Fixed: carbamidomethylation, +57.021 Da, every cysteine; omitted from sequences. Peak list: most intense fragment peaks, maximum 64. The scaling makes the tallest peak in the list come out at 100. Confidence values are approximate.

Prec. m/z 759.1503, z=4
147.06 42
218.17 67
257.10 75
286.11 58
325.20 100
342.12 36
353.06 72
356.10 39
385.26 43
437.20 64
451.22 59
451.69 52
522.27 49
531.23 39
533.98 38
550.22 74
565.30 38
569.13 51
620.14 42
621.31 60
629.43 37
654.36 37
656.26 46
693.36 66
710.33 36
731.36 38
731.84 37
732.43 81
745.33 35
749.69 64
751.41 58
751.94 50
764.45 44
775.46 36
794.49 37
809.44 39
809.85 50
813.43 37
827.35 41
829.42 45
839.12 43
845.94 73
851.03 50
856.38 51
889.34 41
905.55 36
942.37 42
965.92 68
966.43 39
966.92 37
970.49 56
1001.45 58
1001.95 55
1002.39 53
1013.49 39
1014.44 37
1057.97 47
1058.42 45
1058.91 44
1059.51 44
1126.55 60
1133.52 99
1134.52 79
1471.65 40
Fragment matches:
y1 +K: 147.06
y2 +A: 218.17
y5 +TIV: 531.23
y7 +ED: 775.46
y15++: 809.85
y19++: 965.92
y20++ +A: 1001.45
y21++ +L: 1057.97
y22++ +H: 1126.55
b3 +QGA: 257.10
Sequences that fit:
- QGAILIDAHLAGNAAGVTCTARPEDTIVAK: 0.99
Mods: only the fixed ones
Mass error: +0.3 ppm
Bond coverage: 10 of 29
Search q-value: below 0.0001
Precursor neutral mass: 3032.572 Da

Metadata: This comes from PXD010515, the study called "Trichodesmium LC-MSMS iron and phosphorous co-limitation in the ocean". organism=Trichodesmium erythraeum IMS101. Conditions of this sample: strain: IMS101. Protease used: trypsin. Data acquired on Orbitrap Fusion. Expect fragment mass errors of up to 0.5 m/z.